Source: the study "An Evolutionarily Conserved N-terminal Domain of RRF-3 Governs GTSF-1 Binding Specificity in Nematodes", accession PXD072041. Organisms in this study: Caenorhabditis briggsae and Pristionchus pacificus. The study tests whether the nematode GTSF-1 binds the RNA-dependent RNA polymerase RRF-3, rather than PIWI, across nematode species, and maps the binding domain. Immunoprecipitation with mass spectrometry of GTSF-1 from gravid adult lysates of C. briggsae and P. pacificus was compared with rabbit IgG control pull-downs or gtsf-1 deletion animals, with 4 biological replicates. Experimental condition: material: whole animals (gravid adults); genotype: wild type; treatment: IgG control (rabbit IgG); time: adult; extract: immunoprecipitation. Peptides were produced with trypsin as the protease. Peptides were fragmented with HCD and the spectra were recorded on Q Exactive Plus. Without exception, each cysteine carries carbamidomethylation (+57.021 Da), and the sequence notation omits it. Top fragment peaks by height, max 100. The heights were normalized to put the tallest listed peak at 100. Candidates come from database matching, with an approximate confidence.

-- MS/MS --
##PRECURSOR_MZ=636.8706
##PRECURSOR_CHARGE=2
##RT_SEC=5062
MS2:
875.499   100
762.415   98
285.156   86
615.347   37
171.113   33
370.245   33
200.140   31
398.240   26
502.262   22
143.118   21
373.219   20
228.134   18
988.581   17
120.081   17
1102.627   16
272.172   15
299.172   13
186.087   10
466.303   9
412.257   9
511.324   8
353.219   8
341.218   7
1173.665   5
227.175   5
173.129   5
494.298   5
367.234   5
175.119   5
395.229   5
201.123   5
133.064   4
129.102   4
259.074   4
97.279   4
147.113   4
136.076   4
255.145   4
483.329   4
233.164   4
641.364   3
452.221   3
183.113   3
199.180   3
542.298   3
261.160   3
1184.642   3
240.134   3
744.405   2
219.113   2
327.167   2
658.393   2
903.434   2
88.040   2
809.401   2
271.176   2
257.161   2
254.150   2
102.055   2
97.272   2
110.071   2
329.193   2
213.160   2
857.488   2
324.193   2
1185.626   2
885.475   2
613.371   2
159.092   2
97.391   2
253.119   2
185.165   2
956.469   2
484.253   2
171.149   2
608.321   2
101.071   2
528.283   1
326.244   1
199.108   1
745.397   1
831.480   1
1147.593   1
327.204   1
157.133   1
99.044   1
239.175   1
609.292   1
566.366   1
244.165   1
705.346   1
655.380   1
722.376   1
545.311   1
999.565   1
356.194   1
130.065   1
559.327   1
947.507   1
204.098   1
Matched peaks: 102.055 [imm E], 120.081 [imm F], 143.118 [a2], 171.113 [b2], 175.119 [y1], 186.087 [int(AN)], 199.108 [int(TP)], 199.180 [int(IL-CO)], 200.140 [int(NI-CO)], 227.175 [int(IL)], 228.134 [int(NI)], 233.164 [int(LF-CO)], 255.145 [y2-NH3], 257.161 [a3], 261.160 [int(LF)], 272.172 [y2], 285.156 [b3], 299.172 [y5-H2O^2+], 341.218 [int(NIL)], 356.194 [y3-NH3], 370.245 [a4], 373.219 [y3], 398.240 [b4], 412.257 [int(ANIL)], 483.329 [a5], 484.253 [y4-H2O], 494.298 [b5-NH3], 502.262 [y4], 511.324 [b5], 615.347 [y5], 641.364 [b6-NH3], 658.393 [b6], 744.405 [y6-H2O], 762.415 [y6], 857.488 [y7-H2O], 875.499 [y7], 988.581 [y8], 1102.627 [y9], 1173.665 [y10]
Proposed peptide: VANILFLETPR
Confidence in the match: 99%
Modifications: none | Matched intensity: 82% | Protein: Carboxypeptidase (WBGene00090070, A0A2A6BFV7) | Protein positions: 1176-1186 | Protein's organism: Pristionchus pacificus | Order taken from the database: none